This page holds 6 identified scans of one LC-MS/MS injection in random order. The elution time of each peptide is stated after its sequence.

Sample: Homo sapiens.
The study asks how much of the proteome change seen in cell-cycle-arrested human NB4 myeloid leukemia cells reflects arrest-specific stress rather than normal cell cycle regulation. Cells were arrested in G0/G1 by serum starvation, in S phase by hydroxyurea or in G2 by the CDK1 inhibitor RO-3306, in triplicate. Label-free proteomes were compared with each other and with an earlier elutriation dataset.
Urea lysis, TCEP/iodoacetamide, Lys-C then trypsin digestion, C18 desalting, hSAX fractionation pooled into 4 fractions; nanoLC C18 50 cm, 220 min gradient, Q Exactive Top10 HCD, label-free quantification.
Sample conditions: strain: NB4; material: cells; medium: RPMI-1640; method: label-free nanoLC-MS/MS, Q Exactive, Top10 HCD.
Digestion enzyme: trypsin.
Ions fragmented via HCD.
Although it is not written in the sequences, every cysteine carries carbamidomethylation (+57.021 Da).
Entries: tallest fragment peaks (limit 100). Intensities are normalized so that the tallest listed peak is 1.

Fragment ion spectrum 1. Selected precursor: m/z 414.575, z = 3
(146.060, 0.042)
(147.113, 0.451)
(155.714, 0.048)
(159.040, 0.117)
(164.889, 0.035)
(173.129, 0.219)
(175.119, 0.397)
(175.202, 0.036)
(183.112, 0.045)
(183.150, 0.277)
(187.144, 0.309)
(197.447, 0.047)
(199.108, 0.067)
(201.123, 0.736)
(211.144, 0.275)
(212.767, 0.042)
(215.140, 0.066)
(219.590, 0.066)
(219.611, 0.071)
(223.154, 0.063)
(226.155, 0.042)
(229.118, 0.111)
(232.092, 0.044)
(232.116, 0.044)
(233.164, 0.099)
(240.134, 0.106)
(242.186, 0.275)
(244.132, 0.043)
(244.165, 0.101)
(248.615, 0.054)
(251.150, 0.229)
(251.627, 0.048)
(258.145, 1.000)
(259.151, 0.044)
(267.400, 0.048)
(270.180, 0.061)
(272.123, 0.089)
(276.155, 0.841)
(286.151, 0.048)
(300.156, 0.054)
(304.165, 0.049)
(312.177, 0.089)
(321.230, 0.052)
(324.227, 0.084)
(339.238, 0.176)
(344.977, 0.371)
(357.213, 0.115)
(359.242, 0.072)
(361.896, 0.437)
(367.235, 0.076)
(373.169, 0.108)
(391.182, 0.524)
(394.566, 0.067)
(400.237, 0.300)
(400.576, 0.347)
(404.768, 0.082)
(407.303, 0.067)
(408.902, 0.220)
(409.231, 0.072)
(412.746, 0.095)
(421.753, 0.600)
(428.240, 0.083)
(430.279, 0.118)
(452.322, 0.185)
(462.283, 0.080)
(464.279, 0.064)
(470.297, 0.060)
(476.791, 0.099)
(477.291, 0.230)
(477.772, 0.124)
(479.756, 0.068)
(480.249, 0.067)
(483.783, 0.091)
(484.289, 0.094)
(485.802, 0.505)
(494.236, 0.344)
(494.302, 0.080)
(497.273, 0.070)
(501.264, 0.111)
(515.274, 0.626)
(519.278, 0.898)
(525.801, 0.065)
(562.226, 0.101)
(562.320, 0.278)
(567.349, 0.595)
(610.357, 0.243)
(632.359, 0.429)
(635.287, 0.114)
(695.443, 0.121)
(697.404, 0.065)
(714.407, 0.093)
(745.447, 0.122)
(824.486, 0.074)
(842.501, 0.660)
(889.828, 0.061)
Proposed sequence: (+43.01)-DIKPIIKDEK
ID confidence: 0.99
Interpreted peaks:
| m/z | ion |
|---|---|
| 147.113 | y1 |
| 276.155 | y2 |
| 391.182 | y3 |
| 519.278 | y4 |
| 632.359 | y5 |
| 745.447 | y6 |
| 842.501 | y7 |
| 421.753 | y7²⁺ |
| 485.802 | y8²⁺ |
| 361.896 | y9³⁺ |
| 159.040 | b1 |
| 272.123 | b2 |
| 497.273 | b4 |
| 610.357 | b5 |
| 483.783 | b8²⁺ |
| 258.145 | y2-H2O |
| 373.169 | y3-H2O |
| 501.264 | y4-H2O |
| 251.627 | y4-NH3²⁺ |
| 824.486 | y7-H2O |
| 412.746 | y7-H2O²⁺ |
| 476.791 | y8-H2O²⁺ |
| 477.291 | y8-NH3²⁺ |
| 480.249 | b4-NH3 |
| 240.134 | b4-H2O²⁺ |
| 244.132 | a2 |
| 408.902 | prec-NH3³⁺ |
| 183.150 | internal PI-CO |
| 211.144 | internal PI |
| 226.155 | internal KP |
| 242.186 | internal IK |
| 324.227 | internal PII |
| 339.238 | internal IKP |
| 357.213 | internal IKD |
| 452.322 | internal IKPI |
| 470.297 | internal IIKD |
| 567.349 | internal PIIKD |
| 484.289 | b8²⁺ iso1 |
tR = 43.4 min

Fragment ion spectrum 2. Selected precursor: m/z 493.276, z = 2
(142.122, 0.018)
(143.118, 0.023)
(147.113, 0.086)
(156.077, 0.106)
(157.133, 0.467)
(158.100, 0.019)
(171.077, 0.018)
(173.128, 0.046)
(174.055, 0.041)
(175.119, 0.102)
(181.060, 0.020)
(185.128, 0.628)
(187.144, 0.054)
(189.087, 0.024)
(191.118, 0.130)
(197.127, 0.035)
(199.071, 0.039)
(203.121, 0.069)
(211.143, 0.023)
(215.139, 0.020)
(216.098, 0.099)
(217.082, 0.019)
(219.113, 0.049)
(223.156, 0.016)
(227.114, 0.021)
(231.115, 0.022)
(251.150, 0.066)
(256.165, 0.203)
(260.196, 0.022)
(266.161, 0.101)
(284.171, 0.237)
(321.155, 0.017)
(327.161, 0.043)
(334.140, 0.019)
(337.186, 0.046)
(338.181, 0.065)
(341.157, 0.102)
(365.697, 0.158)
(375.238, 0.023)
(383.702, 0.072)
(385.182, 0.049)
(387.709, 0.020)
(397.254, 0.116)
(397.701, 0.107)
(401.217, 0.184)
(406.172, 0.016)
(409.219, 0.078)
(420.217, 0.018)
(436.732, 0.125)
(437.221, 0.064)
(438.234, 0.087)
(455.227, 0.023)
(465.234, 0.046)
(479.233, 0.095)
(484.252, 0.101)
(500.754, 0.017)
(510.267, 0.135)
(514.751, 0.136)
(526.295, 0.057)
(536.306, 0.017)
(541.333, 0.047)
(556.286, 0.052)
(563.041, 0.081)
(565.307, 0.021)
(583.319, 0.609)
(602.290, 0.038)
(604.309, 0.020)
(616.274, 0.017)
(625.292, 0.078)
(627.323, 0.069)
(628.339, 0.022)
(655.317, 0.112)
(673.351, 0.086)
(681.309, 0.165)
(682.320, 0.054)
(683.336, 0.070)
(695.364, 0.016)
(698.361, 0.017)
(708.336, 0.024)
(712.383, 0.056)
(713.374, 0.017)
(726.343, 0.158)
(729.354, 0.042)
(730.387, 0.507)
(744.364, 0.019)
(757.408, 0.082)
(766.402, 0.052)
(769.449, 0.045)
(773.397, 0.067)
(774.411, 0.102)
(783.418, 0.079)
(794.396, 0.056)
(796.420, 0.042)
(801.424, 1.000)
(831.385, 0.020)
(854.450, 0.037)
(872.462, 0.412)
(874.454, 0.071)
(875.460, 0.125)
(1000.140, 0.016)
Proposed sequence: LAAFGQ(+0.98)LHK
ID confidence: 0.99
Interpreted peaks:
| m/z | ion |
|---|---|
| 147.113 | y1 |
| 284.171 | y2 |
| 397.254 | y3 |
| 526.295 | y4 |
| 583.319 | y5 |
| 730.387 | y6 |
| 365.697 | y6²⁺ |
| 801.424 | y7 |
| 401.217 | y7²⁺ |
| 872.462 | y8 |
| 436.732 | y8²⁺ |
| 185.128 | b2 |
| 256.165 | b3 |
| 266.161 | y2-H2O |
| 157.133 | a2 |
| 191.118 | internal AF-CO |
| 219.113 | internal AF |
| 223.156 | internal LH-CO |
| 251.150 | internal LH |
| 334.140 | internal FGQ(+0.98) |
tR = 47.9 min

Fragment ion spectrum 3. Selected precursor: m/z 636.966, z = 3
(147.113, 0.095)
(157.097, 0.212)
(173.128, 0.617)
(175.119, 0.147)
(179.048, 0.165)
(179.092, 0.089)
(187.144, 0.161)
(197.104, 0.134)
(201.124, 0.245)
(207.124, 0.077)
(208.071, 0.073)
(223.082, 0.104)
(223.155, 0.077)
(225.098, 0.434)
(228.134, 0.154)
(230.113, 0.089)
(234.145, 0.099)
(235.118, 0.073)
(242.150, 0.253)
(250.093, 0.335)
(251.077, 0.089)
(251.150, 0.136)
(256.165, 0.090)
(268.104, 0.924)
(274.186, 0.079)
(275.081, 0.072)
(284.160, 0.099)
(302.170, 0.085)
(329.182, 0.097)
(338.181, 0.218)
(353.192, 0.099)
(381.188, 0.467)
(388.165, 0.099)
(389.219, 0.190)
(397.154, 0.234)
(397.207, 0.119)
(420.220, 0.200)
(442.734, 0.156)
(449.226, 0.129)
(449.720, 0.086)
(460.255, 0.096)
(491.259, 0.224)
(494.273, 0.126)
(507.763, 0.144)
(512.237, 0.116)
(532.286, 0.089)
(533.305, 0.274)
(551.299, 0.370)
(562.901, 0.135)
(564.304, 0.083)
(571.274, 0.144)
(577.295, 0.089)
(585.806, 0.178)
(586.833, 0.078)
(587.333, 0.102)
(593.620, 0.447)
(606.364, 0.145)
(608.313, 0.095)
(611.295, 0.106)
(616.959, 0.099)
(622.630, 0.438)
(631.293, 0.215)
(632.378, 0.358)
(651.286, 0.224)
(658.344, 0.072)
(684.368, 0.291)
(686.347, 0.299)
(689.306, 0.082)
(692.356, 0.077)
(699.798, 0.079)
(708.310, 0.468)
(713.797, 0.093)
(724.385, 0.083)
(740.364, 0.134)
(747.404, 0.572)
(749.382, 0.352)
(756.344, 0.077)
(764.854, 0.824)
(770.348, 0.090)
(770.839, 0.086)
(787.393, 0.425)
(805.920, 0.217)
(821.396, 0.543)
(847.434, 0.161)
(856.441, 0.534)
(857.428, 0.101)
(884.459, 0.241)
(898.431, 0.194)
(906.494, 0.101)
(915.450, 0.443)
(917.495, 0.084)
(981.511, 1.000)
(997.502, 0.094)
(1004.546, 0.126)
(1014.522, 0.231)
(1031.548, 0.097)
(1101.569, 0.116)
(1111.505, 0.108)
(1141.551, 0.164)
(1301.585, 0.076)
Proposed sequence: (+43.01)-SHLLNCCPHDVLSGTR
ID confidence: 0.99
Interpreted peaks:
| m/z | ion |
|---|---|
| 175.119 | y1 |
| 420.220 | y4 |
| 533.305 | y5 |
| 632.378 | y6 |
| 747.404 | y7 |
| 884.459 | y8 |
| 442.734 | y8²⁺ |
| 981.511 | y9 |
| 491.259 | y9²⁺ |
| 1141.551 | y10 |
| 571.274 | y10²⁺ |
| 1301.585 | y11 |
| 651.286 | y11²⁺ |
| 708.310 | y12²⁺ |
| 764.854 | y13²⁺ |
| 821.396 | y14²⁺ |
| 593.620 | y15³⁺ |
| 268.104 | b2 |
| 381.188 | b3 |
| 494.273 | b4 |
| 608.313 | b5 |
| 699.798 | y12-NH3²⁺ |
| 756.344 | y13-NH3²⁺ |
| 250.093 | b2-H2O |
| 353.192 | a3 |
| 631.293 | prec-NH3³⁺ |
| 388.165 | internal LNC |
tR = 58.1 min

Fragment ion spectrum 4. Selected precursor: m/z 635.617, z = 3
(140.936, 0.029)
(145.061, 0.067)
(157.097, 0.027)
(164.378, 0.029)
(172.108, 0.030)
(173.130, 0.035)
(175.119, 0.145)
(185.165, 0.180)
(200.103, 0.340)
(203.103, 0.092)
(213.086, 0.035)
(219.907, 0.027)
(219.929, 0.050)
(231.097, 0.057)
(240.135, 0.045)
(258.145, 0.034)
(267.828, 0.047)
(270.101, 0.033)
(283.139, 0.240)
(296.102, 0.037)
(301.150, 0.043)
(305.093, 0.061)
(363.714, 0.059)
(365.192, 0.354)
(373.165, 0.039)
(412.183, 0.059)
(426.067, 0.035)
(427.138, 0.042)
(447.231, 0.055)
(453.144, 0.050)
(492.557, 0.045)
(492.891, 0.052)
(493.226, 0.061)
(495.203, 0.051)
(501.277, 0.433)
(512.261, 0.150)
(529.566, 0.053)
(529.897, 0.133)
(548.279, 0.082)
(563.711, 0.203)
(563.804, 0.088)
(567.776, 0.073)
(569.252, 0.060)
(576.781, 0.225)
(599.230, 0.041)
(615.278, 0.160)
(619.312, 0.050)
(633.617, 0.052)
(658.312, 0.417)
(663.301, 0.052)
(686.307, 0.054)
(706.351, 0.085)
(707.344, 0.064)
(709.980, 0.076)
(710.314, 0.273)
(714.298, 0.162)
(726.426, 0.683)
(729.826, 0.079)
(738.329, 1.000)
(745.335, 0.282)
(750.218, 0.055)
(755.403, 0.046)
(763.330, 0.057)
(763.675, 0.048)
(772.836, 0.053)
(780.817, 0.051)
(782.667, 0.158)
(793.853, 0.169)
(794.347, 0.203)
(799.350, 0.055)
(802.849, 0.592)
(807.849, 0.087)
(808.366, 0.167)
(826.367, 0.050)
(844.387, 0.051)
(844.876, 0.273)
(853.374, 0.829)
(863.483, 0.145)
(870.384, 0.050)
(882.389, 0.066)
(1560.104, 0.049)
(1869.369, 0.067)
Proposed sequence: (+43.01)-GVTECYECHPKPTQR
ID confidence: 0.99
Interpreted peaks:
| m/z | ion |
|---|---|
| 175.119 | y1 |
| 501.277 | y4 |
| 726.426 | y6 |
| 363.714 | y6²⁺ |
| 863.483 | y7 |
| 512.261 | y8²⁺ |
| 576.781 | y9²⁺ |
| 658.312 | y10²⁺ |
| 738.329 | y11²⁺ |
| 802.849 | y12²⁺ |
| 853.374 | y13²⁺ |
| 569.252 | y13³⁺ |
| 200.103 | b2 |
| 301.150 | b3 |
| 567.776 | y9-H2O²⁺ |
| 283.139 | b3-H2O |
| 412.183 | b4-H2O |
| 172.108 | a2 |
| 203.103 | internal TE-CO |
| 213.086 | internal TE-H2O |
| 231.097 | internal TE |
| 427.138 | internal ECH |
| 453.144 | internal ECY |
tR = 39.8 min

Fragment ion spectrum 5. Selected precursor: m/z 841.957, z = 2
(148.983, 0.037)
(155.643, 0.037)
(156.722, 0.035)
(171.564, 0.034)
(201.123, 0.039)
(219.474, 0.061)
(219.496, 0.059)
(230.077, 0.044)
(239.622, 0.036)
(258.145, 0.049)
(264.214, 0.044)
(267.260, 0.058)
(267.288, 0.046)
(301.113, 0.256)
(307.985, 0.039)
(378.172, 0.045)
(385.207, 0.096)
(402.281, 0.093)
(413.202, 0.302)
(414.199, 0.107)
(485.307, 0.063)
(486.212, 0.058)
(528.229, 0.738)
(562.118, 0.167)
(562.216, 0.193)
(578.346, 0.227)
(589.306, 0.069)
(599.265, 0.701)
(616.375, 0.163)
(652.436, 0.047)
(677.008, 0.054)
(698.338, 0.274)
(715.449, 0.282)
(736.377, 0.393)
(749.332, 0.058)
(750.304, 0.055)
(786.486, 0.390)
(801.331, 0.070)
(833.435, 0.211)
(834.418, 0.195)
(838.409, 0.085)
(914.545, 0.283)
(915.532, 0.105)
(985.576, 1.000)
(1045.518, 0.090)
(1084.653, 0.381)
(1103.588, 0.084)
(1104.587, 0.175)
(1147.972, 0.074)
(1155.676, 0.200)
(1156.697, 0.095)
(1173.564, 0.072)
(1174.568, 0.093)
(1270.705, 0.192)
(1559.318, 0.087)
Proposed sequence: (-17.03)-QTSLDAVAQAVVDRVK
ID confidence: 0.99
Interpreted peaks:
| m/z | ion |
|---|---|
| 402.281 | y3 |
| 616.375 | y5 |
| 715.449 | y6 |
| 786.486 | y7 |
| 914.545 | y8 |
| 985.576 | y9 |
| 1084.653 | y10 |
| 1155.676 | y11 |
| 578.346 | y11²⁺ |
| 1270.705 | y12 |
| 413.202 | b4 |
| 528.229 | b5 |
| 599.265 | b6 |
| 698.338 | b7 |
| 385.207 | a4 |
| 833.435 | prec-NH3²⁺ |
| 201.123 | internal SL |
tR = 98.6 min

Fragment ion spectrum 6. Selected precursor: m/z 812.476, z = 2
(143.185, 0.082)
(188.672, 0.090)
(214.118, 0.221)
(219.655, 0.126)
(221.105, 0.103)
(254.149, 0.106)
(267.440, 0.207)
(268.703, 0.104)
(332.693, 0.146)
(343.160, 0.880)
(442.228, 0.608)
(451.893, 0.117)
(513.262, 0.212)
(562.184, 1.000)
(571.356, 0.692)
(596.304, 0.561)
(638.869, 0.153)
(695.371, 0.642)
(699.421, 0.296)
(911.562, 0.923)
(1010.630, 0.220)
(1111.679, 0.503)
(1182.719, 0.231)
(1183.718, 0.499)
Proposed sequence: (+43.01)-AVEVATVVIQPSVLR
ID confidence: 0.99
Interpreted peaks:
| m/z | ion |
|---|---|
| 571.356 | y5 |
| 699.421 | y6 |
| 911.562 | y8 |
| 1010.630 | y9 |
| 1111.679 | y10 |
| 1182.719 | y11 |
| 214.118 | b2 |
| 343.160 | b3 |
| 442.228 | b4 |
| 513.262 | b5 |
| 596.304 | b6-H2O |
| 695.371 | b7-H2O |
tR = 108.0 min